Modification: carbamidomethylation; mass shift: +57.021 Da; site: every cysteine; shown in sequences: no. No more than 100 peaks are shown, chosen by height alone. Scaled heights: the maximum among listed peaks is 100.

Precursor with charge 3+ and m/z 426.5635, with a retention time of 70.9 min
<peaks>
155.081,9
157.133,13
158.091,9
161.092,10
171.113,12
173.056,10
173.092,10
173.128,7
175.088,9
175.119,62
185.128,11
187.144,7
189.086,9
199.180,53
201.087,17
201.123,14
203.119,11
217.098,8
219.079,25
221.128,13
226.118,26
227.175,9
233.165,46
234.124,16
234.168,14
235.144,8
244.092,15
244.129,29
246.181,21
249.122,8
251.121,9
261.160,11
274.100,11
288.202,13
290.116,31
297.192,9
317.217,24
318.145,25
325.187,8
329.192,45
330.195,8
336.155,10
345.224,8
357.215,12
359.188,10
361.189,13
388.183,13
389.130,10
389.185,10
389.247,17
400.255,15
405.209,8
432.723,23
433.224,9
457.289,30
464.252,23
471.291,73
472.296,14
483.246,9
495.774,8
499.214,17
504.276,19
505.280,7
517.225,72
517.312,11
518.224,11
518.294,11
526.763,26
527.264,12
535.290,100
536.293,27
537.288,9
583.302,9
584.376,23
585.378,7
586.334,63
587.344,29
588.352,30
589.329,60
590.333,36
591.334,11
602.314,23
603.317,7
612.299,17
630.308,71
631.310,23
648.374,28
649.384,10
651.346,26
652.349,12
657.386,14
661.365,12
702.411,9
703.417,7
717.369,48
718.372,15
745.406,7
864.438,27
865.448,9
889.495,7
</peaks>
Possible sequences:
- KDSGELIAM(ox)AVK (very strong)
PTMs: oxidation on M9; Elemental formula: C54H96N14O19S; Bond coverage: 8 of 11; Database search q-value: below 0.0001; Protein's organism: Ruegeria pomeroyi; Observed mass: 1276.669 Da
Labelled peaks: 246.181 [y2], 317.217 [y3], 464.252 [y4], 535.290 [y5], 648.374 [y6], 244.129 [b2], 388.183 [b4], 517.225 [b5], 630.308 [b6], 400.255 [y4-CH4SO], 471.291 [y5-CH4SO], 584.376 [y6-CH4SO], 226.118 [b2-H2O], 499.214 [b5-H2O], 612.299 [b6-H2O], 602.314 [a6], 290.116 [int(AM(ox)A)], 318.145 [int(M(ox)AV)], 389.130 [int(DSGE)], 389.185 [int(AM(ox)AV)], 472.296 [y5-CH4SO+i], 518.224 [b5+i], 536.293 [y5+i], 585.378 [y6-CH4SO+i], 603.317 [a6+i], 631.310 [b6+i]
Probably mixed in: LLSTFMEKPGR, charge 3, m/z 426.90; its peaks: 175.119 [y1], 227.175 [b2], 329.192 [y3], 457.289 [y4], 717.369 [y6], 864.438 [y7]

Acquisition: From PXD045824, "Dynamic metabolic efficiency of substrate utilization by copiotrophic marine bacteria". The study's record names Alteromonas macleodii and Ruegeria pomeroyi DSS-3. Sample details: strain: DSS-3; material: cells; medium: acetate. The sample was digested using trypsin. Acquisition was done on Orbitrap Fusion.